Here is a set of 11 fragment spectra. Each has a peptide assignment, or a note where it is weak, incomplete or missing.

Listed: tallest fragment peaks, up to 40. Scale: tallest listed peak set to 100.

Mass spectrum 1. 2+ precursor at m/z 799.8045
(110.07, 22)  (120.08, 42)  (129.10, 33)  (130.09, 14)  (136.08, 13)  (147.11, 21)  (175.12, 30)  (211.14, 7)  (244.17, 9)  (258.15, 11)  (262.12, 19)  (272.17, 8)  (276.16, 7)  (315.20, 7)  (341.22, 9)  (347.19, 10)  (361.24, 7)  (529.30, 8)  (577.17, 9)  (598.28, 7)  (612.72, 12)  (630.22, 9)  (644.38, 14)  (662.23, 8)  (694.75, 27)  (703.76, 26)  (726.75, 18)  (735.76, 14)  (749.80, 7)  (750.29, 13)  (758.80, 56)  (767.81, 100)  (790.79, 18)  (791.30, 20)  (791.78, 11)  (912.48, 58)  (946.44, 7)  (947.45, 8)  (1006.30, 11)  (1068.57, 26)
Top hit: FNADEFEDM[Oxidation]VAEK plus a calcium ion in place of two protons (+37.947 Da), site not determined
How sure: about even
Labelled peaks: 120.08 immonium F, 129.10 y1-H2O+, 130.09 y1-NH3+, 147.11 y1+, 258.15 y2-H2O+, 262.12 b2+, 276.16 y2+, 347.19 y3+, 529.30 y5-CH4SO+, 767.81 precursor-CH4SO++, 790.79 precursor-H2O++, 791.30 precursor-NH3++

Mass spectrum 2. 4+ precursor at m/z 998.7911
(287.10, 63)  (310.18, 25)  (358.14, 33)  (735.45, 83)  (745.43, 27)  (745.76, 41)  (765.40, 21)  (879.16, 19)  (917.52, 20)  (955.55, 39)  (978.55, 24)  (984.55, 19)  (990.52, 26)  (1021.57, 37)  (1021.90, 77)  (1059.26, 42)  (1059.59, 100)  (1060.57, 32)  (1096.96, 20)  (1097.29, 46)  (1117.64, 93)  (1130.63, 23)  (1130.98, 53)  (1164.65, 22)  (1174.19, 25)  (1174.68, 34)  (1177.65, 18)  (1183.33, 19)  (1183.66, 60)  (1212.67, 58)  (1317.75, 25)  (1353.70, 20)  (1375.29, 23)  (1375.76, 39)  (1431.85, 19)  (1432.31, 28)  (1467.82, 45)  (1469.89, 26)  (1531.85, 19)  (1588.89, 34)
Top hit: DGNASGTTLLEALDC[Propionamide]ILPPTRPTDKPLRLPLQDVYK
How sure: about even
Labelled peaks: 287.10 b3+, 310.18 y2+, 358.14 b4+, 735.45 y12++, 745.43 y19+++, 745.76 y19+++ M+1, 978.55 y25+++, 1021.57 y26+++, 1021.90 y26+++ M+1, 1059.26 y27+++, 1059.59 y27+++ M+1, 1096.96 y28+++, 1097.29 y28+++ M+1, 1117.64 y19++, 1130.63 y29+++, 1130.98 y29+++ M+1, 1174.19 y20++, 1183.33 y31+++, 1183.66 y31+++ M+1, 1317.75 y22++, 1469.89 y12+, 1531.85 y26++

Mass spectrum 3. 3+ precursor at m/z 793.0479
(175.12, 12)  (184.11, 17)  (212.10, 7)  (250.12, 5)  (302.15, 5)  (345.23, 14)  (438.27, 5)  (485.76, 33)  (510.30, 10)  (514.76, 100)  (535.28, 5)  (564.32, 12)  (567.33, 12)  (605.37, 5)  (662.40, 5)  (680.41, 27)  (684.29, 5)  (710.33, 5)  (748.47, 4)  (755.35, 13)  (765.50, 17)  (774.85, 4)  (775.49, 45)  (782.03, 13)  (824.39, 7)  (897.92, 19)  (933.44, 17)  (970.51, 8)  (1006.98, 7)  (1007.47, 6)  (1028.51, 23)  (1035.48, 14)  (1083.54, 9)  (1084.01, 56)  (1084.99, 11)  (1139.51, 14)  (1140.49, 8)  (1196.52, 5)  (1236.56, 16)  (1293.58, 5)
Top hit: NPPGFAFVE[Carbamidomethyl]FEDPRDAADAVR
How sure: less likely
Could also be: NPPGFAFVEFE[Carbamidomethyl]DPRDAADAVR (less likely); NPPGFAFVEFED[Carbamidomethyl]PRDAADAVR (less likely)
Too few site-determining ions to place the modification firmly.
Labelled peaks for the leading candidate: 175.12 y1+, 184.11 a2+, 212.10 b2+, 345.23 y3+, 485.76 y9++, 970.51 y9+

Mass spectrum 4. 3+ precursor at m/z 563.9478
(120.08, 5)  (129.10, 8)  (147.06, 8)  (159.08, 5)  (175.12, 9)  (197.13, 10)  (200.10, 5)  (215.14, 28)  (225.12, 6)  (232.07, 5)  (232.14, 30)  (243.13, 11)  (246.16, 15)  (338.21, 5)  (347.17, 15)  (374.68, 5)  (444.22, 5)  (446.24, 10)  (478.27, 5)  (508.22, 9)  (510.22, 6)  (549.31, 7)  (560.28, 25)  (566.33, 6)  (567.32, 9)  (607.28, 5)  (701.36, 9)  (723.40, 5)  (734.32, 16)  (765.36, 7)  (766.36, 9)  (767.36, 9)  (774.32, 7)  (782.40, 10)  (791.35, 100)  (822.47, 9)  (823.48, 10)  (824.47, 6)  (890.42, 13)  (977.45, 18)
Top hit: EILGTAQSVGC[Propionamide]NVDGR
How sure: highly likely
Labelled peaks: 159.08 internal GT, 175.12 y1+, 200.10 internal AQ, 215.14 a2+, 225.12 b2-H2O+, 232.07 internal GC[Propionamide], 232.14 y2+, 243.13 b2+, 338.21 b3-H2O+, 347.17 y3+, 446.24 y4+, 560.28 y5+, 734.32 y6+, 774.32 y7-NH3+, 782.40 b8-H2O+, 791.35 y7+, 890.42 y8+, 977.45 y9+

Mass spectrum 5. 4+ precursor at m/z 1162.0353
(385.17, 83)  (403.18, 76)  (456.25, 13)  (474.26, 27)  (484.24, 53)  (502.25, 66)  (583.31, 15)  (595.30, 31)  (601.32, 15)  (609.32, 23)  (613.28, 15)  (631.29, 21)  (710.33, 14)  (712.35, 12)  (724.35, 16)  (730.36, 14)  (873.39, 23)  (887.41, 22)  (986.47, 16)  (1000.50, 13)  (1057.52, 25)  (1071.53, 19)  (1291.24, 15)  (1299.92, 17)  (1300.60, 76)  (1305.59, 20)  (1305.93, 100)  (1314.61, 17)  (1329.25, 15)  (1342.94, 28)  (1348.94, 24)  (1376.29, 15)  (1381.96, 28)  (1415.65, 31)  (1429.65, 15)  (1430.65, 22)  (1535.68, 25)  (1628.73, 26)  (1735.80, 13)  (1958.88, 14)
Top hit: VSDTVVEPYNATLSIHQLVENTDETYC[Carbamidomethyl]IDNEALYDIC[Carbamidomethyl]FR and a potassium ion in place of a proton (+37.956 Da), position not fixed by the fragments
How sure: about even
Labelled peaks: 385.17 b4-H2O+, 403.18 b4+, 474.26 a5+, 484.24 b5-H2O+, 502.25 b5+, 583.31 b6-H2O+, 595.30 y4+, 601.32 b6+, 710.33 y5+, 712.35 b7-H2O+, 730.36 b7+, 873.39 y6+, 986.47 y7+, 1057.52 y8+, 1300.60 y10+, 1305.93 y32+++, 1348.94 y33+++, 1381.96 y34+++, 1415.65 y11+, 1628.73 y26++, 1735.80 y28++

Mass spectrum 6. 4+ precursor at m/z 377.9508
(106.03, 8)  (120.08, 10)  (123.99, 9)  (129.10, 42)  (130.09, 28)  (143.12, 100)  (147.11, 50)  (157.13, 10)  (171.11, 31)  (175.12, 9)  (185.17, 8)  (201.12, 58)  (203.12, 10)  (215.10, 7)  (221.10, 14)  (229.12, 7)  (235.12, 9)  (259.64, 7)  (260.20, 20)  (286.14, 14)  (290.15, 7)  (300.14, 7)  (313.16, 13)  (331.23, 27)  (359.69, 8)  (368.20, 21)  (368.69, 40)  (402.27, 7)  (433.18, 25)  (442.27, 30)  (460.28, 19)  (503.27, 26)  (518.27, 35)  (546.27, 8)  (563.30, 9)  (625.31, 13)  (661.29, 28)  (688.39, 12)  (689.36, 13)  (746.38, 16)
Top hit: KMINDKM[Oxidation]HFSLK as its M+1 isotope
How sure: less likely
Could also be: KM[Oxidation]INDKMHFSLK as its M+1 isotope (less likely)
Too few site-determining ions to place the modification firmly.
Labelled peaks for the leading candidate: 120.08 immonium F, 129.10 y1-H2O+, 130.09 y1-NH3+, 147.11 y1+, 260.20 y2+

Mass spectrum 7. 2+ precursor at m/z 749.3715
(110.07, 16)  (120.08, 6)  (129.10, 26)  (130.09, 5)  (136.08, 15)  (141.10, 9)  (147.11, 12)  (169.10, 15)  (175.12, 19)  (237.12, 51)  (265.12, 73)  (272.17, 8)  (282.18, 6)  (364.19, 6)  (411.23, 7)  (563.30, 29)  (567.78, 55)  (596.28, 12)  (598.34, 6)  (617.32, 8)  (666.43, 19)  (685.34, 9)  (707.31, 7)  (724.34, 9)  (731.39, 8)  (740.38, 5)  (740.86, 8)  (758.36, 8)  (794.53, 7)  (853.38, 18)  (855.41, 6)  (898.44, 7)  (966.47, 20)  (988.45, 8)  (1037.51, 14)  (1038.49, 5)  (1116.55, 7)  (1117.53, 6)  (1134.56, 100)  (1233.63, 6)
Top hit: TYVPALEQSAD[Dehydrated]GHK
How sure: about even
Could also be: TYVPALEQS[Dehydrated]ADGHK (less likely)
Too few site-determining ions to place the modification firmly.
Labelled peaks for the leading candidate: 110.07 immonium H, 129.10 y1-H2O+, 130.09 y1-NH3+, 136.08 immonium Y, 141.10 internal PA-CO, 147.11 y1+, 169.10 internal PA, 237.12 a2+, 265.12 b2+, 282.18 internal PAL, 364.19 b3+, 411.23 internal PALE, 567.78 y11++, 596.28 y6+, 617.32 y12++, 707.31 y7-NH3+, 724.34 y7+, 740.38 precursor-H2O++, 740.86 precursor-NH3++, 853.38 y8+, 966.47 y9+, 1037.51 y10+, 1116.55 y11-H2O+, 1117.53 y11-NH3+, 1134.56 y11+, 1233.63 y12+

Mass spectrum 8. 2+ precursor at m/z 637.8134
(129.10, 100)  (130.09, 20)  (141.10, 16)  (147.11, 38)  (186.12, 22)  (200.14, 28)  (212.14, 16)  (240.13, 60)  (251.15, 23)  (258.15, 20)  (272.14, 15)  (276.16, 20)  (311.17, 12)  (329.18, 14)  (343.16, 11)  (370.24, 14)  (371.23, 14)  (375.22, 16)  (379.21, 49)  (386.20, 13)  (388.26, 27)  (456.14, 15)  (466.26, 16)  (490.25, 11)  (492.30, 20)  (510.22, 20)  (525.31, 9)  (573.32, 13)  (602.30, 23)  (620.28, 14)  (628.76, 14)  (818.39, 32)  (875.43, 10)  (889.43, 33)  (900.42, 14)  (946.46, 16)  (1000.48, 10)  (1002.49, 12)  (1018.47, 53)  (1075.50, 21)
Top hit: [Carbamidomethyl]-AKEAAEQDVEK
How sure: about even
Could also be: AK[Carbamidomethyl]EAAEQDVEK (less likely)
Too few site-determining ions to place the modification firmly.
Labelled peaks for the leading candidate: 129.10 y1-H2O+, 130.09 y1-NH3+, 147.11 y1+, 240.13 b2-NH3+, 258.15 y2-H2O+, 276.16 y2+, 311.17 internal KEA-H2O, 329.18 internal KEA, 343.16 internal QDV, 375.22 y3+, 386.20 b3+, 490.25 y4+, 818.39 y7+, 889.43 y8+, 1018.47 y9+

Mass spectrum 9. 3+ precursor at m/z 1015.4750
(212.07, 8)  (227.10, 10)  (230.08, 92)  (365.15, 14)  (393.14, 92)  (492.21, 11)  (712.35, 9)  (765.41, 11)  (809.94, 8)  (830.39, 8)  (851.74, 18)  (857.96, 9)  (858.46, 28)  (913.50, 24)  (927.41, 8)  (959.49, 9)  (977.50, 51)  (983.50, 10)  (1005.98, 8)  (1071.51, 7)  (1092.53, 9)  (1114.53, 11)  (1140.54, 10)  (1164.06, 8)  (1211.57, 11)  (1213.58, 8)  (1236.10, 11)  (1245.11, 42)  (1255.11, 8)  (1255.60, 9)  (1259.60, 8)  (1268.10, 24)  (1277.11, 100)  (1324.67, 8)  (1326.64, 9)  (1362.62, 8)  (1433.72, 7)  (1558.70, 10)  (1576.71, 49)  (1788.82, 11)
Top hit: DNYVPEVSALDQEIIEVDPDTKEM[Oxidation]LK + a potassium ion in place of a proton (+37.956 Da) (site open)
How sure: about even
Labelled peaks: 212.07 b2-H2O+, 227.10 internal PE, 230.08 b2+, 365.15 a3+, 393.14 b3+, 492.21 b4+, 765.41 y6+, 913.50 y8-CH4SO+, 959.49 y8-H2O+, 977.50 y8+, 1092.53 y9+, 1114.53 y19++, 1164.06 y20++, 1245.11 y22-CH4SO++, 1268.10 y22-H2O++, 1277.11 y22++, 1326.64 y23++, 1433.72 y12+

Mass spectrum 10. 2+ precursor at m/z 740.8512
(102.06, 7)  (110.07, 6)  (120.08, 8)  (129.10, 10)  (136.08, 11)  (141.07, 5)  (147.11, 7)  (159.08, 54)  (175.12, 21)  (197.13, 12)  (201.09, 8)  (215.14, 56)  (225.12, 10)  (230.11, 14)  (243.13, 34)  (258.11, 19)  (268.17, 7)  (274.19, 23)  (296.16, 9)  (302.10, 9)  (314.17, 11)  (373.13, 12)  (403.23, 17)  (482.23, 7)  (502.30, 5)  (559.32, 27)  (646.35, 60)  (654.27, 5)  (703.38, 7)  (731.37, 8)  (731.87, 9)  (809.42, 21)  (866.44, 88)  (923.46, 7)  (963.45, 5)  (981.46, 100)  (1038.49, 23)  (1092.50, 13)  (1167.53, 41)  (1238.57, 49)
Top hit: ELAE[Carbamidomethyl]DGYSGVEVR
How sure: more likely than not
Labelled peaks: 102.06 a1+, 136.08 immonium Y, 175.12 y1+, 215.14 a2+, 225.12 b2-H2O+, 230.11 internal AE[Carbamidomethyl]-CO, 243.13 b2+, 258.11 internal AE[Carbamidomethyl], 274.19 y2+, 296.16 b3-H2O+, 302.10 internal E[Carbamidomethyl]D, 314.17 b3+, 373.13 internal AE[Carbamidomethyl]D, 403.23 y3+, 482.23 b4-H2O+, 502.30 y4+, 559.32 y5+, 646.35 y6+, 654.27 b6-H2O+, 809.42 y7+, 866.44 y8+, 963.45 y9-H2O+, 981.46 y9+, 1167.53 y10+, 1238.57 y11+

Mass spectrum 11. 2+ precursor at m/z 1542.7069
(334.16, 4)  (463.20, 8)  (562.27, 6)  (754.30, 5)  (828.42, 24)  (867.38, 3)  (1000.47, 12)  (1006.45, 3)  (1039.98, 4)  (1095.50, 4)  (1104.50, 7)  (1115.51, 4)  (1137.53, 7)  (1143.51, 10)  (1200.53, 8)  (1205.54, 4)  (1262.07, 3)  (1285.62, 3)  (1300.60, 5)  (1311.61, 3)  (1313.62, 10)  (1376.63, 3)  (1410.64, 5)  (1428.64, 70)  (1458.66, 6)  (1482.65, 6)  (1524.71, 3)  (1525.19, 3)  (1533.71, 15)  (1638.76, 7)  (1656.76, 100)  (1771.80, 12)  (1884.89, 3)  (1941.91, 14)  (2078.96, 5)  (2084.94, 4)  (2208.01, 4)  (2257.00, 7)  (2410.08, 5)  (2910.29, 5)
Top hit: FWEVISDEHGIDPTGTYHGDSD[Dehydrated]LQLDR
How sure: less likely
Could also be: FWEVISDEHGIDPTGTYHGDSDLQLD[Dehydrated]R (less likely); FWEVISDEHGIDPTGTYHGDS[Dehydrated]DLQLDR (less likely)
Too few site-determining ions to place the modification firmly.
Labelled peaks for the leading candidate: 334.16 b2+, 463.20 b3+, 562.27 b4+, 828.42 y7+, 1000.47 y9+, 1006.45 b8+, 1039.98 y19++, 1095.50 y20-H2O++, 1104.50 y20++, 1115.51 a9+, 1137.53 y10+, 1143.51 b9+, 1200.53 b10+, 1205.54 y22++, 1262.07 y23++, 1285.62 a11+, 1300.60 y11+, 1311.61 y24++, 1313.62 b11+, 1410.64 b12-H2O+, 1428.64 b12+, 1458.66 y13+, 1533.71 precursor-H2O++, 1638.76 y15-H2O+, 1656.76 y15+, 1771.80 y16+, 1884.89 y17+, 1941.91 y18+, 2078.96 y19+, 2084.94 b18+, 2208.01 y20+, 2257.00 b20+, 2410.08 y22+, 2910.29 b26+

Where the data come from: The material is from Homo sapiens. Conditions of this sample: material: anti-Flag immunoprecipitate from whole-cell lysate; extract: Flag affinity pull-down, SDS-PAGE gel bands. Protease for the digest: trypsin. For these measurements the instrument was Q Exactive HF and fragmentation was done by HCD.